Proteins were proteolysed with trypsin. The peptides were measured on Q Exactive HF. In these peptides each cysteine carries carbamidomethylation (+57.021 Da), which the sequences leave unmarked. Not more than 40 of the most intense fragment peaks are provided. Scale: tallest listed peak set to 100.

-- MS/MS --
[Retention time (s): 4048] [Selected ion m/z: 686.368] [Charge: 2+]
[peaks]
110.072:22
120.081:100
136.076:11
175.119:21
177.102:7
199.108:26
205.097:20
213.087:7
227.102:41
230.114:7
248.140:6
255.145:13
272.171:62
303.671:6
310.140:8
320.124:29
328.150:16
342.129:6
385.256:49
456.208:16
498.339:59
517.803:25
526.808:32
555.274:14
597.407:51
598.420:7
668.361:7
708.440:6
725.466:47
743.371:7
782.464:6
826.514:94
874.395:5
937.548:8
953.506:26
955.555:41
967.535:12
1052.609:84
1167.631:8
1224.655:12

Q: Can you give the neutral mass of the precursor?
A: 1370.721 Da; that is (m/z − 1.00728) times 2.

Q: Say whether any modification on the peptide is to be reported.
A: No, none to report.

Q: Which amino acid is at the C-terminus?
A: Arginine, i.e. R.

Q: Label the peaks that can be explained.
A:
120.081 Imm-F
826.514 y7
1052.609 y9
272.171 y2
498.339 y4
597.407 y5
385.256 y3
725.466 y6
955.555 y8
227.102 internal PE
526.808 y9++
320.124 b3
199.108 internal PE-CO
517.803 y9-H2O++
175.119 y1
205.097 b2
328.150 internal PET
456.208 internal PETQ
555.274 internal PETQV
255.145 y2-NH3
1224.655 y11
310.140 internal PET-H2O
937.548 y8-H2O
1167.631 y10
213.087 internal DP
177.102 a2
230.114 internal TQ
668.361 internal PETQVI
708.440 y6-NH3
342.129 internal DPE
874.395 b8

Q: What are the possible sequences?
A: FGDPETQVILPR, secure, 99%

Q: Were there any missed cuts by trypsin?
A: Zero.

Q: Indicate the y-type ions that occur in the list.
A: y1, y2, y3, y4, y5, y6, y7, y8, y9, y10 and y11.

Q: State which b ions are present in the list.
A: b2, b3 and b8.